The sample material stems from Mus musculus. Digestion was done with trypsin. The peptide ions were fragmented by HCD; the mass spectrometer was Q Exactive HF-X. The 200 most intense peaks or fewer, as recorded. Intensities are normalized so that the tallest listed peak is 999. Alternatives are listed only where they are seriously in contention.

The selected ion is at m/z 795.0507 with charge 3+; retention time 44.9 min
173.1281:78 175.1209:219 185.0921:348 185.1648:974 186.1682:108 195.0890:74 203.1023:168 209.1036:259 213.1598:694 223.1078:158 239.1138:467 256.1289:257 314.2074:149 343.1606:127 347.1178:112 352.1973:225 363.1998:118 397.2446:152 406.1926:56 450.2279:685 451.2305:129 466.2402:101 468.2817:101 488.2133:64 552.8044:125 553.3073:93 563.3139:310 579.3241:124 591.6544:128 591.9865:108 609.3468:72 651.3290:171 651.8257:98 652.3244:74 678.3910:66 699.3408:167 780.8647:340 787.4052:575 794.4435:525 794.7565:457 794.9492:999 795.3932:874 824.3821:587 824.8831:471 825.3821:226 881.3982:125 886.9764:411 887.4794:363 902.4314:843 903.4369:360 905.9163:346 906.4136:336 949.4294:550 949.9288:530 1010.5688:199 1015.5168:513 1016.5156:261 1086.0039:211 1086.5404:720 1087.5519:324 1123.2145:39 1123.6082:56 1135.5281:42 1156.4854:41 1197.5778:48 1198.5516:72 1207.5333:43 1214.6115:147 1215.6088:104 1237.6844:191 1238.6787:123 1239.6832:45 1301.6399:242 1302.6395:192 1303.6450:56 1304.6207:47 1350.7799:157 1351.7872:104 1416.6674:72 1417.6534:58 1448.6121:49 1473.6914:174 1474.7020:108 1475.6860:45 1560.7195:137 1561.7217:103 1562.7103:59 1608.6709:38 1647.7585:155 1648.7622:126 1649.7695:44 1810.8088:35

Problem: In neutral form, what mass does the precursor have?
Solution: Applying (m/z − 1.00728) × 3 yields 2382.130 Da.

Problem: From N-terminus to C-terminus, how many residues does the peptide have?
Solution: It contains 23 residues.

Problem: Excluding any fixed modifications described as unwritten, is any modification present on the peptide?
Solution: No, none to report.

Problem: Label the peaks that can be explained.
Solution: y1+ (175.1209), y3+ (363.1998), y4+ (450.2279), y5+ (563.3139), y7+ (787.4052), y8+ (902.4314), y9+ (1015.5168), y11+ (1214.6115), y12+ (1301.6399), y12++ (651.3290), y13+ (1416.6674), y14+ (1473.6914), y15+ (1560.7195), y15++ (780.8647), y16+ (1647.7585), y16++ (824.3821), y17+ (1810.8088), y17++ (905.9163), y18++ (949.4294), y21++ (1086.0039), y22++ (1135.5281), b2+ (213.1598), b3+ (314.2074), y11-NH3+ (1197.5778), b4-H2O+ (397.2446), b5-H2O+ (468.2817), a2+ (185.1648), int TT-H2O (185.0921), int TT (203.1023), int SSGD (347.1178), a2+ isotope (186.1682), y4+ isotope (451.2305), y12++ isotope (651.8257), y12++ 2nd isotope (652.3244), y16++ isotope (824.8831), y16++ 2nd isotope (825.3821), y8+ isotope (903.4369), y17++ isotope (906.4136), y18++ isotope (949.9288), y9+ isotope (1016.5156), y11+ isotope (1215.6088), y12+ isotope (1302.6395), y12+ 2nd isotope (1303.6450), y14+ isotope (1474.7020), y15+ isotope (1561.7217), y16+ isotope (1648.7622), y16+ 2nd isotope (1649.7695)

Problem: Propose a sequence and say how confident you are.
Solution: LVTTASYSSGDSQAIDSHISTSR
Conf.: confident